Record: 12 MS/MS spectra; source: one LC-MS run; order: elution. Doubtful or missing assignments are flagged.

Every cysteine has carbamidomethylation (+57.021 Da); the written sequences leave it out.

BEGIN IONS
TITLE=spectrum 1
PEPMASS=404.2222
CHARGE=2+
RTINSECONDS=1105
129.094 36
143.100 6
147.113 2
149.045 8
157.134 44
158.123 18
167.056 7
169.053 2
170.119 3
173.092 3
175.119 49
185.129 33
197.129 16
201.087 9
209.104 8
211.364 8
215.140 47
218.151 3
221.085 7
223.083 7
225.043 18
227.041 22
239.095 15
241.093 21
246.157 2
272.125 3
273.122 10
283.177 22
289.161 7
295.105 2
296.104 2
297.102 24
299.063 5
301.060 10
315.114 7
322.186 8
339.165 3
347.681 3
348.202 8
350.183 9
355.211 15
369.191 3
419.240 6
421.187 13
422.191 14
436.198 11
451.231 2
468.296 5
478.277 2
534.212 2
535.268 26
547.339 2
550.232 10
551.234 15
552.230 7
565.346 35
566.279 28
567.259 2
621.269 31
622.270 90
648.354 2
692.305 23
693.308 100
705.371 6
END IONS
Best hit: unassigned

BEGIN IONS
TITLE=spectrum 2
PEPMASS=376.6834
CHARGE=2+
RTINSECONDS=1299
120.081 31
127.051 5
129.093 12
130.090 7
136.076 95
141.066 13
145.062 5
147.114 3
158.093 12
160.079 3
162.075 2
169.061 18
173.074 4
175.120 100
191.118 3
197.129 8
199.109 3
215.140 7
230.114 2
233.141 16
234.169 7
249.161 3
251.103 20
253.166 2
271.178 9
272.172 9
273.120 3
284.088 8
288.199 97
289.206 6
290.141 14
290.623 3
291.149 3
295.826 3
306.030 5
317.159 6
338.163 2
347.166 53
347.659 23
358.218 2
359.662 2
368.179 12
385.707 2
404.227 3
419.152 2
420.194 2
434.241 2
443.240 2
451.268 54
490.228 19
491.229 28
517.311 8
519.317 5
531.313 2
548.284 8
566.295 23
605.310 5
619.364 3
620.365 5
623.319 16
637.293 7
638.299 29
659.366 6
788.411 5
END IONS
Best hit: unassigned

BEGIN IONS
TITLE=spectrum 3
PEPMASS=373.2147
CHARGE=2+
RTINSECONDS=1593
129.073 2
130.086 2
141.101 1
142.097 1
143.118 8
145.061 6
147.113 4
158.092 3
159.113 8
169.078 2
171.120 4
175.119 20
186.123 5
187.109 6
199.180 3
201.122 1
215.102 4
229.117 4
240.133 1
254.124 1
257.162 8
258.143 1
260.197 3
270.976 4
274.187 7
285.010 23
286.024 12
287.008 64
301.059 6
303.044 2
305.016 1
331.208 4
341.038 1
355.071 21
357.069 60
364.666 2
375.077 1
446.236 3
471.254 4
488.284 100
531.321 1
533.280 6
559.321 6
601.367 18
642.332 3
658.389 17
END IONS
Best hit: SGIDVVR [0.85]
Formula: C31H56N10O11
Calculated mass: 744.4130 Da
Taxon: Brucella abortus
Peak labels:
145.061 → b2
158.092 → y1-NH3
175.119 → y1
240.133 → b3-H2O
257.162 → y2-NH3
258.143 → b3
274.187 → y2
471.254 → y4-NH3
488.284 → y4
601.367 → y5
658.389 → y6

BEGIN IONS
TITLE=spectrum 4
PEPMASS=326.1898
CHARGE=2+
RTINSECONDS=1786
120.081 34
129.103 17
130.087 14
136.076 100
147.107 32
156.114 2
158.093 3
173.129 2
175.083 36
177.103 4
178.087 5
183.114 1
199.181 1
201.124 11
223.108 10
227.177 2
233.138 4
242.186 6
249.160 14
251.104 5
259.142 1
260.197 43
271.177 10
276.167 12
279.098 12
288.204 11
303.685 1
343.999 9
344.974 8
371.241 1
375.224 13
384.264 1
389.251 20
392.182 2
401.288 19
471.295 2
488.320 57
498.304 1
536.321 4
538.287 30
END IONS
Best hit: not identified

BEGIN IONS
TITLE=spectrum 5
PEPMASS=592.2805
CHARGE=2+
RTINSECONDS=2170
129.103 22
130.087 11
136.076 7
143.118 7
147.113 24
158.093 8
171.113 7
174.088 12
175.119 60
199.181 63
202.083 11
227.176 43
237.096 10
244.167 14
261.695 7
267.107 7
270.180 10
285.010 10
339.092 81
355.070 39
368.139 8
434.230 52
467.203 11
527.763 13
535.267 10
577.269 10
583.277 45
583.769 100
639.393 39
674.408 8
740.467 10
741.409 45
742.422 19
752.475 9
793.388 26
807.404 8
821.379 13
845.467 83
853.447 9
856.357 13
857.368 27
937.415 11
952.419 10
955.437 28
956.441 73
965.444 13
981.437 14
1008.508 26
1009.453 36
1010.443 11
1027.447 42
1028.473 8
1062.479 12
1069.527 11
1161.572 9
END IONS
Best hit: unidentified

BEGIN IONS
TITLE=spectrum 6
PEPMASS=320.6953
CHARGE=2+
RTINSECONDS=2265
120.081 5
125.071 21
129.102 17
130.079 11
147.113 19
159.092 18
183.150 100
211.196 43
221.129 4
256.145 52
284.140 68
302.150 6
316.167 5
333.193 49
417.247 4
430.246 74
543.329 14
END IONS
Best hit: no confident match

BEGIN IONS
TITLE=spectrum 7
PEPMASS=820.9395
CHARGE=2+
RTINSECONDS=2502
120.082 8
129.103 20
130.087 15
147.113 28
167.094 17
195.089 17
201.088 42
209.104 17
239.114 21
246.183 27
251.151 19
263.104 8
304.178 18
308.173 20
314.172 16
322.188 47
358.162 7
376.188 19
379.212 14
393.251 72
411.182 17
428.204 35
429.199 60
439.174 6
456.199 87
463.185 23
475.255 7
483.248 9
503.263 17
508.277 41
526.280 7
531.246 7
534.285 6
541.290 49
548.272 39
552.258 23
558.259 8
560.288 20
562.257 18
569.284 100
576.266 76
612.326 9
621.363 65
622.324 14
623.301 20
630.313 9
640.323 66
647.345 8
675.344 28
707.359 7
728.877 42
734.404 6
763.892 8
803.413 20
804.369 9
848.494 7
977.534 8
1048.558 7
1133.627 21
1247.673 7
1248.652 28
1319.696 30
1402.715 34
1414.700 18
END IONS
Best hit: not identified

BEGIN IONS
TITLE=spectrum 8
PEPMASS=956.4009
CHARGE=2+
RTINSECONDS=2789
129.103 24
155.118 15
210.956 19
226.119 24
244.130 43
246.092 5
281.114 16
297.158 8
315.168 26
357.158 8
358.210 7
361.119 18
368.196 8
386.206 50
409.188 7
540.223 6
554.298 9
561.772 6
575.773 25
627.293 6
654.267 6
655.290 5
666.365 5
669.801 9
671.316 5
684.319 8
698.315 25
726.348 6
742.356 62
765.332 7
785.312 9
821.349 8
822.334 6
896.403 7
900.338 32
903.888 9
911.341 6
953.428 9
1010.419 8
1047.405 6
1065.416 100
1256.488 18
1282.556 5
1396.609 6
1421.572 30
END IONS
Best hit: unassigned

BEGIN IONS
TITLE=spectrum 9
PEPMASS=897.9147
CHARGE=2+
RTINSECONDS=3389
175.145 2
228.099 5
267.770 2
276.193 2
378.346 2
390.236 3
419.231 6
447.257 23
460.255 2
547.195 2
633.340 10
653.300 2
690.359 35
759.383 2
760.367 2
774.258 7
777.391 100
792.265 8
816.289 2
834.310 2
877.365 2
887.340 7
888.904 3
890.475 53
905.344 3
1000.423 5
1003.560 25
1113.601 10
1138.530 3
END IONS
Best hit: unknown

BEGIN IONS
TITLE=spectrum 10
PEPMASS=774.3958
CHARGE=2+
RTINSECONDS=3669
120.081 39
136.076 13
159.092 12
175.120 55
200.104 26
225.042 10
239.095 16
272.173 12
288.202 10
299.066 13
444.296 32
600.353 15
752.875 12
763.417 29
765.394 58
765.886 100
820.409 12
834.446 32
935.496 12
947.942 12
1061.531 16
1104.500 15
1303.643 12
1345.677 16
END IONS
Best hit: none found

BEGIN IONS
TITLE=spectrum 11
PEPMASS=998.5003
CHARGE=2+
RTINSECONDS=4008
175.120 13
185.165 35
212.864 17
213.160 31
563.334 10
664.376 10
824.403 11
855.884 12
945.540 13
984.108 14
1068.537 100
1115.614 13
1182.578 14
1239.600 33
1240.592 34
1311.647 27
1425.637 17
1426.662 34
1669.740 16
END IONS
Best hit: no reliable match
Some peaks fit a peptide that may have been co-isolated: VILDQDAGNPFCTGFALR/2 at m/z 997.50, with y1 175.120, b2 213.160, y6 664.376, y7 824.403, y9 1068.537, y10 1182.578, y11 1239.600

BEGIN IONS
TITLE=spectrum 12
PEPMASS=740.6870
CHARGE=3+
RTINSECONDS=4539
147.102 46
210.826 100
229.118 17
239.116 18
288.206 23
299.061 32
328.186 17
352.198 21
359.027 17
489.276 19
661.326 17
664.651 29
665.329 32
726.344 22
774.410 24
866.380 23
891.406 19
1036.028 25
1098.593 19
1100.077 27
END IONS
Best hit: unassigned

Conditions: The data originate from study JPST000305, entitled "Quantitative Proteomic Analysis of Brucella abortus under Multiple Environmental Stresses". This one is from Brucella abortus. Brucella abortus was exposed for 3 h to seven single stresses (serum, nutrient starvation, acid/heat/salt/osmotic, peroxide/nitric oxide, oxygen deficiency, iron limitation, polymyxin B) and a combined multi-stress, then compared with a control grown in tryptic soy broth. Label-free proteomics quantified the proteome changes, with two biological and two technical replicates per condition. Conditions of this sample: strain: 104-M; material: cells. The digest was prepared with trypsin. The instrument in this experiment was Q Exactive.